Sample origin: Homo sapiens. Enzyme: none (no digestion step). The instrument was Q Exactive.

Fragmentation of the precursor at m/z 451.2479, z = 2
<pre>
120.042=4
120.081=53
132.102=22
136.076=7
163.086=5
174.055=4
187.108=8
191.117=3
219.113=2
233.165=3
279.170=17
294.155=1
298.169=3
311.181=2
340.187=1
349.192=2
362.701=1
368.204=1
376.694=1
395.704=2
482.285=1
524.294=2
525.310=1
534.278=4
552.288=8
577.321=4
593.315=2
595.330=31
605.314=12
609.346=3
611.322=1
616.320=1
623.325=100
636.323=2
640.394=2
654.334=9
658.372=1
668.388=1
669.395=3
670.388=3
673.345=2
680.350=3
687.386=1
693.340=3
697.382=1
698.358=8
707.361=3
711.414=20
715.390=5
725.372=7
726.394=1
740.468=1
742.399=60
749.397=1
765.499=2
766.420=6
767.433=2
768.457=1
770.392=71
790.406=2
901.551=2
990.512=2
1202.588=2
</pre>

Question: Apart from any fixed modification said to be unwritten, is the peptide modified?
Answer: None.

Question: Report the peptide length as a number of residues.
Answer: The peptide is 9 residues long.

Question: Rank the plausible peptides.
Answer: GPRGPSAFI (0.99)

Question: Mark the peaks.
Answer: 120.081: F immonium, 132.102: y1, 191.117: AF-CO internal, 219.113: AF internal, 279.170: y2, 294.155: b3-NH3, 311.181: b3, 368.204: b4, 376.694: b8-H2O^2, 524.294: a6, 534.278: b6-H2O, 552.288: b6, 595.330: a7, 605.314: b7-H2O, 623.325: b7, 742.399: a8, 770.392: b8

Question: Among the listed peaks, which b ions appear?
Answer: b3, b4, b6, b7 and b8.

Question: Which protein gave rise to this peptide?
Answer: Sestrin-2 (SESN2, P58004), residues 40 to 48.

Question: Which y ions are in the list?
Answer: y1 and y2.

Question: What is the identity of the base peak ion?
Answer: The ion at m/z 623.325 is b7, corresponding to the first 7 residues (GPRGPSA), charge 1+.